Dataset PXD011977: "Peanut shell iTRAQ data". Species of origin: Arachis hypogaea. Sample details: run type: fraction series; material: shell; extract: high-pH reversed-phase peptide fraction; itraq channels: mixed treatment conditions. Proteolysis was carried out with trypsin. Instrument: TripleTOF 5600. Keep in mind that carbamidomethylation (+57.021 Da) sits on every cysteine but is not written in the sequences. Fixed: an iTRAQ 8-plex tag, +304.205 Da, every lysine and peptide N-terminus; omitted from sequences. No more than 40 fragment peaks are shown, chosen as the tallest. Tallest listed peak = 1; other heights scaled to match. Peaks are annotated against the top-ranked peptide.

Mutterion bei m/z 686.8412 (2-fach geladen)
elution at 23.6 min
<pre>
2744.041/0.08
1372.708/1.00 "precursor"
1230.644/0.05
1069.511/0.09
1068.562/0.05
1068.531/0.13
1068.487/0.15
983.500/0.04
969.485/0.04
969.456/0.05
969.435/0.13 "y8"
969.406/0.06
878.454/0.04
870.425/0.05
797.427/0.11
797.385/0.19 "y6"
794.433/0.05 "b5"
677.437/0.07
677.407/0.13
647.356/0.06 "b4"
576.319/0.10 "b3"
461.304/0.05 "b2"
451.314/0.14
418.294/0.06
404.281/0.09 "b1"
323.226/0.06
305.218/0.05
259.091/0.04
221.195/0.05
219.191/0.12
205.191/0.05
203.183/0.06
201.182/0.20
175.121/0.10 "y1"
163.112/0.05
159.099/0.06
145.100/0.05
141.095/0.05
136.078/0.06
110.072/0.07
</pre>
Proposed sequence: VGDAFQFER
P(correct): 99%
Chemical formula: C55[13C]7H93N16[15N]O18
Precursor error: -29.9 ppm
Order taken from the database: Q6-E8